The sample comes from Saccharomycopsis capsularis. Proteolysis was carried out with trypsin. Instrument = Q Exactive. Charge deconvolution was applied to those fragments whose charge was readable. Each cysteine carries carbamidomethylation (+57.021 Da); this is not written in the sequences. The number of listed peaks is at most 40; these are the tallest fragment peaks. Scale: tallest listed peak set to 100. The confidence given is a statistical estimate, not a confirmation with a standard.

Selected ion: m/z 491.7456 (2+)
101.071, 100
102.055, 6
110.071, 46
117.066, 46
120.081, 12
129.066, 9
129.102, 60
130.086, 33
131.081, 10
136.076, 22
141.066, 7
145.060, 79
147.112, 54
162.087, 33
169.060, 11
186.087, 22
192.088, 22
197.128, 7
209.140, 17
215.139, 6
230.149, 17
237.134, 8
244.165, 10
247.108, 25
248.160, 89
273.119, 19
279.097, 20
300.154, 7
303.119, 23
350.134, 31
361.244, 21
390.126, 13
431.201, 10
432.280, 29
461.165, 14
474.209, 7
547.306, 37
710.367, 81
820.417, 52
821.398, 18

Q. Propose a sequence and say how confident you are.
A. {"SGQYDAITK": 0.99}

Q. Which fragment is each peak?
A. {"y1 +K": 147.112, "y2 +T": 248.160, "y3 +I": 361.244, "y4 +A": 432.280, "y5 +D": 547.306, "y6 +Y": 710.367, "b2 +SG": 145.060, "b3 +Q": 273.119, "y1-H2O": 129.102, "y1-NH3": 130.086, "y2-H2O": 230.149, "y7-H2O": 820.417, "y7-NH3": 821.398, "a2": 117.066, "int GQ": 186.087, "int IT-H2O": 197.128, "int IT": 215.139, "int YD": 279.097, "int DAI": 300.154, "int YDA": 350.134, "immonium Q": 101.071, "immonium Y": 136.076}

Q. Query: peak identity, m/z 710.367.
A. m/z 710.367 is assigned as y6, that is, the last 6 residues (YDAITK), charge 1+.

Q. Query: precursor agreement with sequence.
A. Taking 491.7456 as the calculated m/z, the error equals -0.1 ppm.